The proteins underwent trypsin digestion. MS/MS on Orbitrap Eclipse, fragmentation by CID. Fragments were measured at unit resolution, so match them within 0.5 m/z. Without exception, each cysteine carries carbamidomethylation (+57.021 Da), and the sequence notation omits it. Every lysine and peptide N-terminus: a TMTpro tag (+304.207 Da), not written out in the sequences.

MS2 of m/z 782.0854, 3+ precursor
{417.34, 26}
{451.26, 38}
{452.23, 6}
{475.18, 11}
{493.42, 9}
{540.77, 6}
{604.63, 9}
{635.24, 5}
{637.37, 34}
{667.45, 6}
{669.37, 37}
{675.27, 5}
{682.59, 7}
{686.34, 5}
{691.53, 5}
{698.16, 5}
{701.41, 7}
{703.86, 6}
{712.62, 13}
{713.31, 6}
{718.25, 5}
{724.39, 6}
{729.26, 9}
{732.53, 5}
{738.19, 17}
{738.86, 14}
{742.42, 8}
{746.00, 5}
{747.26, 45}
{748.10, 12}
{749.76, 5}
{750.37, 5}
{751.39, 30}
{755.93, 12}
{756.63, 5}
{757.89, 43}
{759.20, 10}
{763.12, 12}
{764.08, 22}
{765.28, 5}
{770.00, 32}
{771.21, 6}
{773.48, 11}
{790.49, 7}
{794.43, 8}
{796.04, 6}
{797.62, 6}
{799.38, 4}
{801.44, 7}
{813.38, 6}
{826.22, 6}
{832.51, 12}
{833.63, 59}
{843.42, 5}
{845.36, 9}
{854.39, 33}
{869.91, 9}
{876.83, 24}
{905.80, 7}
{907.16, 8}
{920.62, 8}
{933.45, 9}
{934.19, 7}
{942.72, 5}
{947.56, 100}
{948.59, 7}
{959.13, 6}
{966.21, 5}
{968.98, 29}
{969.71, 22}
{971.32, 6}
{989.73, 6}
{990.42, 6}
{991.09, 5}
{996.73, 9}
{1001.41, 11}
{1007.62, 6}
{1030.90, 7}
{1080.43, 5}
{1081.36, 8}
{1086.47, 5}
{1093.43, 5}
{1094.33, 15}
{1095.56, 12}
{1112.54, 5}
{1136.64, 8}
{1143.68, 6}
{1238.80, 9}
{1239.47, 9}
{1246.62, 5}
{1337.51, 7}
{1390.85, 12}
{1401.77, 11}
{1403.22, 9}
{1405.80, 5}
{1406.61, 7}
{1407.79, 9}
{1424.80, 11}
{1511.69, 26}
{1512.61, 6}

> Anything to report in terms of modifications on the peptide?
No, none.

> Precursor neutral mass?
The calculation (m/z − 1.00728) × 3 returns 2343.234 Da.

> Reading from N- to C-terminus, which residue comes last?
Lysine, symbol K.

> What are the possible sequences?
#1 STPQSQFQESSPVWK (99%)

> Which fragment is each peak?
947.56	b14++
833.63	y4
747.26	b11-H2O++
451.26	y1
669.37	b9++
637.37	y2
854.39	b13++
1511.69	b11
417.34	y4++
1424.80	b10
475.18	b2-H2O
933.45	b6
493.42	b2
604.63	b8++
845.36	b13-H2O++
920.62	y5
1136.64	y7
701.41	b4-NH3
1337.51	b9
540.77	b7++
452.23	y1 13C
1512.61	b11 13C
1007.62	y6
1080.43	b7

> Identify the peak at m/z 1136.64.
At m/z 1136.64 the ion is y7, which denotes the last 7 residues (ESSPVWK), charge 1+.

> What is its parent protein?
Methylmalonyl-CoA epimerase, mitochondrial (Mcee, Q9D1I5), residues 32 to 46.

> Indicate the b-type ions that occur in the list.
b2, b6, b7, b8, b9, b10, b11, b13 and b14.

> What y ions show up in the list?
y1, y2, y4, y5, y6 and y7.